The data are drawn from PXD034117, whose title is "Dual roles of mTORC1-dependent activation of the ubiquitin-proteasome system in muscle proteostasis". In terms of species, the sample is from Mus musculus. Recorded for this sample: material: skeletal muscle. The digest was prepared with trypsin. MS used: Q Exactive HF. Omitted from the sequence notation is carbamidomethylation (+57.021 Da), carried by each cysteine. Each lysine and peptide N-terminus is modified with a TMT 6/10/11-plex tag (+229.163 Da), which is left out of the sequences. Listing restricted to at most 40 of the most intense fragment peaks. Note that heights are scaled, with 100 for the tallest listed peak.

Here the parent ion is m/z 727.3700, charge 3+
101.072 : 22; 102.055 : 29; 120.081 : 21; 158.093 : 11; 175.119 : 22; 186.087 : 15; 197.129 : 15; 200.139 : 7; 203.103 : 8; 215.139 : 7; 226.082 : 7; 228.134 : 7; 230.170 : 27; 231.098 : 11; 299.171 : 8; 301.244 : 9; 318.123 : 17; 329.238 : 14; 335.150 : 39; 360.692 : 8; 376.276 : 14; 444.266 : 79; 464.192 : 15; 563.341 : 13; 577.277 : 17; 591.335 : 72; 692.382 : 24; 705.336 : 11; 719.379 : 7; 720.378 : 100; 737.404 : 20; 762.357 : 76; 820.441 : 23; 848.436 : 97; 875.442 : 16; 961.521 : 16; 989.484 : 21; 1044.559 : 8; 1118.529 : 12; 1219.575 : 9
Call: VDFEQLTENLGQLECR
ID confidence: 99%
Runners-up: none close
Modifications: only the fixed ones
Monoisotopic mass: 2179.0782 Da
Error: +4.6 ppm
Share of listed intensity explained: 94%
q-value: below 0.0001
Observed mass: 2179.088 Da
Order not shown by the fragments: none
Ion assignments: 175.119 = y1, 335.150 = y2, 464.192 = y3, 577.277 = y4, 705.336 = y5, 762.357 = y6, 875.442 = y7, 989.484 = y8, 1118.529 = y9, 1219.575 = y10, 329.238 = b1, 444.266 = b2, 591.335 = b3, 720.378 = b4, 848.436 = b5, 961.521 = b6, 158.093 = y1-NH3, 318.123 = y2-NH3, 1044.559 = b7-H2O, 301.244 = a1, 563.341 = a3, 692.382 = a4, 820.441 = a5, 186.087 = int(GQ), 197.129 = int(LT-H2O), 200.139 = int(NL-CO), 203.103 = int(TE-CO), 215.139 = int(LT), 228.134 = int(NL), 231.098 = int(TE), 299.171 = int(LGQ), 101.072 = immonium Q, 102.055 = immonium E, 120.081 = immonium F, 230.170 = intact tag